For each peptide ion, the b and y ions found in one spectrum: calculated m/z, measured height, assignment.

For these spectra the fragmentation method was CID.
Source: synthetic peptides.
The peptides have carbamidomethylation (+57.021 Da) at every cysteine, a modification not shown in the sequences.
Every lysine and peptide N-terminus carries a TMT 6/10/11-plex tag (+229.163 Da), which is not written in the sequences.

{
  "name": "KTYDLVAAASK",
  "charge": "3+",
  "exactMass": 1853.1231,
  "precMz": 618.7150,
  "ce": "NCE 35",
  "peaks": [[344.742, 10, "b2^2+"], [376.276, 80, "y1"], [426.273, 40, "b3^2+"], [463.308, 230, "y2"], [483.787, 1000, "b4^2+"], [534.345, 230, "y3"], [540.329, 330, "b5^2+"], [587.428, 20, "b1"], [589.863, 480, "b6^2+"], [605.382, 210, "y4"], [625.381, 300, "b7^2+"], [660.900, 270, "b8^2+"], [676.419, 330, "y5"], [696.419, 280, "b9^2+"], [739.935, 90, "b10^2+"], [775.488, 70, "y6"], [851.539, 20, "b3"], [888.572, 160, "y7"], [966.566, 10, "b4"], [1003.599, 10, "y8"], [1079.650, 20, "b5"], [1178.719, 10, "b6"]]
}

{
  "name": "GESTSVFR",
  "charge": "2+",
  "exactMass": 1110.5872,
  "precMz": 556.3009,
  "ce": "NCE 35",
  "peaks": [[175.119, 260, "y1"], [287.192, 100, "b1"], [305.171, 260, "y5^2+"], [322.187, 60, "y2"], [416.234, 350, "b2"], [421.256, 50, "y3"], [503.266, 130, "b3"], [508.288, 90, "y4"], [604.314, 130, "b4"], [609.336, 80, "y5"], [691.346, 620, "b5"], [696.367, 450, "y6"], [790.414, 1000, "b6"], [825.410, 70, "y7"], [937.483, 570, "b7"]]
}

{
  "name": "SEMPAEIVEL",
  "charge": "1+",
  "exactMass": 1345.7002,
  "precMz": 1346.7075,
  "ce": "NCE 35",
  "peaks": [[446.245, 170, "b2"], [577.285, 370, "b3"], [674.338, 50, "b4"], [745.375, 170, "b5"], [770.429, 60, "y7"], [874.418, 950, "b6"], [901.470, 20, "y8"], [987.502, 920, "b7"], [1086.570, 870, "b8"], [1215.613, 1000, "b9"]]
}

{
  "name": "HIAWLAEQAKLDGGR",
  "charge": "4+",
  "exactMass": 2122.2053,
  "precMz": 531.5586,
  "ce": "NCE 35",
  "peaks": [[240.660, 20, "b2^2+"], [276.179, 70, "b3^2+"], [289.162, 90, "y3"], [358.547, 10, "y8^3+"], [367.229, 90, "b1"], [369.218, 370, "b4^2+"], [401.561, 10, "y9^3+"], [404.189, 60, "y4"], [425.760, 340, "b5^2+"], [437.769, 170, "y6^2+"], [461.279, 230, "b6^2+"], [462.935, 60, "y11^3+"], [473.288, 200, "y7^2+"], [480.313, 70, "b2"], [517.273, 90, "y5"], [536.320, 30, "b10^3+"], [537.317, 50, "y8^2+"], [551.350, 200, "b3"], [574.015, 10, "b11^3+"], [586.335, 20, "y14^3+"], [589.830, 140, "b8^2+"], [601.838, 460, "y9^2+"], [612.357, 20, "b12^3+"], [625.348, 110, "b9^2+"], [637.357, 1000, "y10^2+"], [650.372, 20, "b14^3+"], [693.899, 280, "y11^2+"], [737.430, 130, "b4"], [786.938, 320, "y12^2+"], [822.457, 20, "y13^2+"], [850.514, 60, "b5"], [921.551, 30, "b6"]]
}

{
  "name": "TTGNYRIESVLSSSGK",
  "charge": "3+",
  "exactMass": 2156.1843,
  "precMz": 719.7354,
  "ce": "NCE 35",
  "peaks": [[331.218, 103, "b1"], [376.276, 172, "y1"], [432.266, 103, "b2"], [433.297, 276, "y2"], [453.777, 34, "y7^2+"], [461.751, 207, "b6^2+"], [489.287, 69, "b3"], [518.293, 69, "b7^2+"], [520.329, 379, "y3"], [561.814, 69, "y9^2+"], [582.814, 965, "b8^2+"], [603.330, 310, "b4"], [607.361, 517, "y4"], [618.356, 69, "y10^2+"], [626.330, 241, "b9^2+"], [675.864, 276, "b10^2+"], [694.393, 1000, "y5"], [696.406, 103, "y11^2+"], [732.406, 379, "b11^2+"], [766.393, 276, "b5"], [775.922, 207, "b12^2+"], [777.938, 241, "y12^2+"], [807.477, 586, "y6"], [819.438, 138, "b13^2+"], [834.960, 69, "y13^2+"], [862.954, 345, "b14^2+"], [891.465, 207, "b15^2+"], [906.546, 310, "y7"], [913.994, 310, "y15^2+"], [922.494, 34, "b6"], [993.578, 828, "y8"], [1122.620, 103, "y9"], [1164.621, 69, "b8"], [1235.704, 138, "y10"], [1350.721, 69, "b10"]]
}

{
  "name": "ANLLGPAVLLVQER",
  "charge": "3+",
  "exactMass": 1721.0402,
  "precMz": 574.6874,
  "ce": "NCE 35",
  "peaks": [[175.119, 38, "y1"], [304.162, 245, "y2"], [379.232, 94, "y6^2+"], [415.250, 38, "b2"], [428.766, 94, "y7^2+"], [432.220, 491, "y3"], [464.285, 57, "y8^2+"], [512.811, 226, "y9^2+"], [528.334, 94, "b3"], [531.289, 1000, "y4"], [541.322, 302, "y10^2+"], [597.864, 38, "y11^2+"], [641.418, 170, "b4"], [644.373, 604, "y5"], [698.440, 189, "b5"], [757.457, 359, "y6"], [856.525, 76, "y7"], [866.530, 113, "b7"], [965.598, 94, "b8"], [1078.682, 57, "b9"]]
}

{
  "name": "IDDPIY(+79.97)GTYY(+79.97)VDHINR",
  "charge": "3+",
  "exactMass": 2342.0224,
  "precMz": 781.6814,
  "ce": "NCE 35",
  "peaks": [[270.156, 30, "y4^2+"], [289.162, 60, "y2"], [343.254, 200, "b1"], [377.204, 180, "y6^2+"], [402.246, 170, "y3"], [458.281, 360, "b2"], [498.719, 80, "y7^2+"], [539.305, 250, "y4"], [573.308, 1000, "b3"], [580.250, 340, "y8^2+"], [630.774, 200, "y9^2+"], [654.332, 280, "y5"], [659.285, 340, "y10^2+"], [670.361, 250, "b4"], [753.400, 450, "y6"], [783.445, 30, "b5"], [837.342, 190, "y12^2+"], [885.868, 460, "y13^2+"], [943.382, 110, "y14^2+"], [971.399, 110, "b13^2+"], [996.430, 270, "y7"], [1000.895, 70, "y15^2+"], [1026.475, 240, "b6"], [1027.941, 190, "b14^2+"], [1083.496, 120, "b7"], [1084.963, 180, "b15^2+"], [1159.493, 140, "y8"], [1184.544, 60, "b8"], [1260.541, 20, "y9"], [1317.562, 60, "y10"], [1347.607, 30, "b9"], [1560.592, 20, "y11"], [1590.637, 10, "b10"]]
}